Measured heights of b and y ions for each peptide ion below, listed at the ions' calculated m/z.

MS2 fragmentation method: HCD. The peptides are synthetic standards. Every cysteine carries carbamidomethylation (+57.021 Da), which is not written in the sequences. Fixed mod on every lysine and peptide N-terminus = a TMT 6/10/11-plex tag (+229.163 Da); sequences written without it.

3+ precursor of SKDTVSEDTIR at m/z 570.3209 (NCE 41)
175.119 73 y1
288.203 9 y2
317.202 7 b1
337.734 3 b2(2+)
389.251 74 y3
395.247 86 b3(2+)
445.771 25 b4(2+)
495.305 22 b5(2+)
504.278 17 y4
538.821 17 b6(2+)
603.343 20 b7(2+)
660.856 100 b8(2+)
696.880 6 y10(2+)
711.380 15 b9(2+)
720.352 18 y6
767.922 12 b10(2+)
789.487 3 b3
819.421 9 y7
890.535 2 b4
920.468 32 y8
989.603 1 b5
1035.495 7 y9
1320.705 2 b8

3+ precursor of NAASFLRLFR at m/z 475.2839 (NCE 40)
175.119 88 y1
296.190 3 y4(2+)
322.187 25 y2
344.213 56 b1
352.732 6 y5(2+)
415.250 100 b2
426.266 5 y6(2+)
435.271 49 y3
469.782 8 y7(2+)
486.287 80 b3
495.290 26 b7(2+)
505.301 10 y8(2+)
540.819 17 y9(2+)
551.832 5 b8(2+)
573.319 97 b4
591.373 2 y4
625.366 10 b9(2+)
704.457 2 y5
720.388 27 b5
833.472 8 b6
851.525 3 y6
938.557 5 y7
1009.594 3 y8
1080.631 3 y9

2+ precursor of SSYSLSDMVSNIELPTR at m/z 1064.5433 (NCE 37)
175.119 47 y1
276.167 4 y2
317.202 45 b1
373.219 47 y3
404.234 48 b2
486.303 68 y4
567.298 39 b3
654.330 51 b4
728.430 8 y6
767.414 23 b5
842.473 8 y7
854.446 12 b6
929.505 16 y8
969.473 100 b7
1028.573 10 y9
1159.614 59 y10
1199.582 16 b9
1274.641 8 y11
1286.614 6 b10
1361.673 14 y12
1400.656 12 b11
1474.757 8 y13
1561.789 15 y14
1642.783 3 b13
1724.852 4 y15
1811.884 5 y16
1953.968 5 b16

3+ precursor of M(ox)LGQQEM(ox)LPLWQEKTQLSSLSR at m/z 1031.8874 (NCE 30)
175.119 20 y1
377.206 20 b1
624.877 40 y9(2+)
846.468 20 y12(2+)
891.489 20 y8
932.471 20 b6
951.536 100 y14(2+)
1192.590 20 b8
1302.686 20 y20(2+)
1359.228 20 y21(2+)
1360.214 20 b19(2+)

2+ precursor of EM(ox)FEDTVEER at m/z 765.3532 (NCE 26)
175.119 45 y1
304.162 96 y2
359.213 20 b1
433.204 3 y3
506.248 5 b2
532.273 4 y4
633.320 100 y5
653.317 4 b3
748.347 14 y6
782.359 10 b4
877.390 6 y7
897.386 63 b5
998.434 13 b6
1024.458 9 y8
1097.502 16 b7
1171.494 10 y9
1226.545 49 b8
1355.587 21 b9

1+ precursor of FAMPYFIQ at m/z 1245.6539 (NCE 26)
147.076 2 y1
260.160 2 y2
377.239 10 b1
448.276 25 b2
579.316 100 b3
667.345 25 y5
676.369 7 b4
798.385 13 y6
839.432 30 b5
986.501 68 b6
1099.585 93 b7

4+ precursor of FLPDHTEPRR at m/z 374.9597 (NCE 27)
175.119 22 y1
214.640 100 y3(2+)
265.812 8 y6(3+)
329.685 12 y5(2+)
336.505 11 y8(3+)
377.239 39 b1
398.215 31 y6(2+)
420.234 9 b5(2+)
428.273 4 y3
441.573 1 b9(3+)
455.728 18 y7(2+)
470.758 7 b6(2+)
490.323 28 b2
504.254 22 y8(2+)
535.279 8 b7(2+)
560.797 1 y9(2+)
702.402 11 b4